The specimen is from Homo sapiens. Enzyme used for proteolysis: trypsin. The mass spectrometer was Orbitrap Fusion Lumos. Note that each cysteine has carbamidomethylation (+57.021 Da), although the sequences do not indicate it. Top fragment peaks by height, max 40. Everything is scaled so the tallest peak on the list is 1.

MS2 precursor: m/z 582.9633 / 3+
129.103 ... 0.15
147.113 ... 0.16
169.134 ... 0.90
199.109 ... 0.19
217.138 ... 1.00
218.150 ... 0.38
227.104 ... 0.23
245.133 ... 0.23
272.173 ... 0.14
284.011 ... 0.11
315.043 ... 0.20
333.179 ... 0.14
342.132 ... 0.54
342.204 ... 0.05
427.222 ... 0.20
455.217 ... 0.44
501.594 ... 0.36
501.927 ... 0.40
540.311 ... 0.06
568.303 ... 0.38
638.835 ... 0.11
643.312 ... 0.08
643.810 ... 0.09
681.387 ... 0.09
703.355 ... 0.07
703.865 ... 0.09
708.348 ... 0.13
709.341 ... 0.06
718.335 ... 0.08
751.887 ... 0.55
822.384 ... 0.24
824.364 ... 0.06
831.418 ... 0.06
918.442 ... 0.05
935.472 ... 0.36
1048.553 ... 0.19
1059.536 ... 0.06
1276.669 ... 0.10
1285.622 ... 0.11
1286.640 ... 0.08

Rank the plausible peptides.
IMPEDIIINCSKDAK (almost certain)

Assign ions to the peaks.
129.103	y1-H2O
147.113	y1
199.109	internal PE-CO
217.138	a2
218.150	y2
227.104	internal PE
245.133	b2
333.179	y3
342.132	internal PED
342.204	internal DII
455.217	internal PEDI
501.594	y13^3+
501.927	y13^3+ M+1
568.303	internal PEDII
638.835	y11^2+
681.387	internal PEDIII
703.355	y12^2+
708.348	y6
751.887	y13^2+
822.384	y7
918.442	y8-NH3
935.472	y8
1048.553	y9
1276.669	y11
1286.640	b11